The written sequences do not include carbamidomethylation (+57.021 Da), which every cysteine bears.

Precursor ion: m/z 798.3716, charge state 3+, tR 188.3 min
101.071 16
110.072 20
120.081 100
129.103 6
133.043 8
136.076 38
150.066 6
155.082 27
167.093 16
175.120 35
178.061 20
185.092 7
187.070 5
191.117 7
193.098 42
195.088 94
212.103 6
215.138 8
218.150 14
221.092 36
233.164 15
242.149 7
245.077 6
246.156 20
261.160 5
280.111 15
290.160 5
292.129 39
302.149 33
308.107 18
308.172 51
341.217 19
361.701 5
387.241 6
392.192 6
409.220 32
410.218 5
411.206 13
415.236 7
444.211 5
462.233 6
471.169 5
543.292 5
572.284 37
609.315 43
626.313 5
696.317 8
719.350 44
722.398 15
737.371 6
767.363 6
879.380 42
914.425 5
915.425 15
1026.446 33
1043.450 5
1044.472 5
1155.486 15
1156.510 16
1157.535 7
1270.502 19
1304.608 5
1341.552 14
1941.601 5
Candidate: GHIPGFLQTTADEFCFYYAR (almost certain)
Molecular formula: C111H153N27O31S | Precursor mass error: -0.7 ppm | Explained intensity: 72% | Cleavages seen: 14 of 19 | Taxon: Homo sapiens | Order not fixed by the main ion series: G1-H2, P4-F6, Q8-T10
Matched peaks: [(101.071, "immonium Q"), (110.072, "immonium H"), (120.081, "immonium F"), (133.043, "immonium C(cam)"), (136.076, "immonium Y"), (155.082, "int. PG"), (167.093, "a2"), (175.120, "y1"), (187.070, "int. AD"), (195.088, "b2"), (233.164, "int. FL-CO"), (242.149, "int. LQ"), (245.077, "int. DE"), (246.156, "y2"), (261.160, "int. FL"), (280.111, "int. FC-CO"), (290.160, "b3-H2O"), (302.149, "int. PGF"), (308.107, "int. FC"), (308.172, "b3"), (361.701, "b7²⁺"), (392.192, "y3-NH3"), (409.220, "y3"), (415.236, "int. IPGF"), (471.169, "int. CFY"), (543.292, "int. PGFLQ"), (572.284, "y4"), (609.315, "b6"), (719.350, "y5"), (722.398, "b7"), (879.380, "y6"), (1026.446, "y7"), (1155.486, "y8"), (1270.502, "y9"), (1341.552, "y10")]

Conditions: Sample from Homo sapiens. The digestion used trypsin. Acquired with HCD fragmentation.